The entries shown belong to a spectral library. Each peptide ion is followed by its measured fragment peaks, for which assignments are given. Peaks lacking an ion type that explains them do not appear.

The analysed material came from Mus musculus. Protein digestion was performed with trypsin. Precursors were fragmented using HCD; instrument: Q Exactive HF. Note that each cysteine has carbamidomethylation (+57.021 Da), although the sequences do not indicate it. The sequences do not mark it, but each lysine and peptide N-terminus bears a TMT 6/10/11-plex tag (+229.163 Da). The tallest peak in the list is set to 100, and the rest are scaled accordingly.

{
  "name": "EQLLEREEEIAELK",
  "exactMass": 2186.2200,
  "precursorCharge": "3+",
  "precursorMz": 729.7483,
  "mass_to_charge": [185.129, 201.087, 215.139, 230.170, 241.082, 243.134, 259.093, 314.172, 331.218, 359.212, 376.275, 459.277, 487.271, 489.360, 499.795, 572.361, 600.356, 600.389, 618.402, 628.838, 685.445, 689.440, 693.358, 713.440, 749.901, 750.402, 785.419, 802.525, 842.483, 849.941, 931.564, 981.557, 1060.607, 1110.600, 1189.645, 1239.639, 1357.710, 1368.679, 1385.710, 1541.835, 1569.826, 1670.881, 1698.870],
  "ab": [3, 6, 5, 100, 6, 7, 11, 4, 22, 28, 57, 7, 36, 43, 5, 8, 50, 3, 21, 5, 2, 43, 9, 39, 2, 3, 6, 15, 25, 10, 8, 14, 3, 7, 3, 7, 2, 7, 6, 2, 2, 9, 8],
  "ion": ["internal-IA", "internal-AE", "internal-LE-CO", "tag ion", "internal-EE-H2O", "internal-LE", "internal-EE", "internal-EIA", "a1+", "b1+", "y1+", "a2+", "b2+", "y2+", "b6++", "a3+", "b3+", "y3-H2O+", "y3+", "b8++", "a4+", "y4+", "b9++", "b4+", "b10++", "b10++ 13C", "b11++", "y5+", "b5+", "b12++", "y6+", "b6-NH3+", "y7+", "b7-NH3+", "y8+", "b8-NH3+", "a9+", "b9-NH3+", "b9+", "a11+", "b11+", "a12+", "b12+"]
}
Certainty: 99%